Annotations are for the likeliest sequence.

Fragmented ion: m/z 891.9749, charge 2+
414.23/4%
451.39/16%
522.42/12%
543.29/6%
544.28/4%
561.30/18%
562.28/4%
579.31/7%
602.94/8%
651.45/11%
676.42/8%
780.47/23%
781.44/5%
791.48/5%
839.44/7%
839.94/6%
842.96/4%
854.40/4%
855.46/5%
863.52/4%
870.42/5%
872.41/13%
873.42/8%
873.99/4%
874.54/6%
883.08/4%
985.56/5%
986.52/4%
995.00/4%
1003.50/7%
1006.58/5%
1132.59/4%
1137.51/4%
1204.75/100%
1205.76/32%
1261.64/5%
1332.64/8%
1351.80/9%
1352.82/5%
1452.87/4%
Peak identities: 451.39 = y1 +K[+304.2071], 522.42 = y2 +A, 651.45 = y3 +E, 780.47 = y4 +E, 1006.58 = y6 +IL, 1204.75 = y8 +PT, 602.94 = y8++, 1351.80 = y9 +F, 1452.87 = y10 +T, 791.48 = y11++ +E, 579.31 = b5, 1003.50 = b9, 1132.59 = b10 +E, 1261.64 = b11 +E, 1332.64 = b12 +A, 414.23 = b4-H2O, 561.30 = b5-H2O, 872.41 = b8-H2O, 985.56 = b9-H2O, 676.42 = b6 or y9++, 883.08 = parent-H2O++, 781.44 = y4 isotope, 1205.76 = y8 isotope, 1352.82 = y9 isotope
Ranked matches:
1. NSETFPTILEEAK[+304.2071] | high
Mods: a TMTpro tag on K13; Molecular formula: C73[13C]7H128N16[15N]2O27; Monoisotopic mass: 1781.9372 Da; Protein: Protein diaphanous homolog 1 (DIAPH1, O60610); Location: 1253-1265; Organism: Homo sapiens; Precursor neutral mass: 1781.935 Da; Order taken from the database: N1-S2, P6-T7

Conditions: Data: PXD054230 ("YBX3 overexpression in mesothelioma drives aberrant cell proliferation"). Sample organism: Homo sapiens. The proteins had been digested by trypsin. For these measurements the instrument was Orbitrap Fusion Lumos and fragmentation was done by CID. Fragment m/z values are accurate only to about 0.5.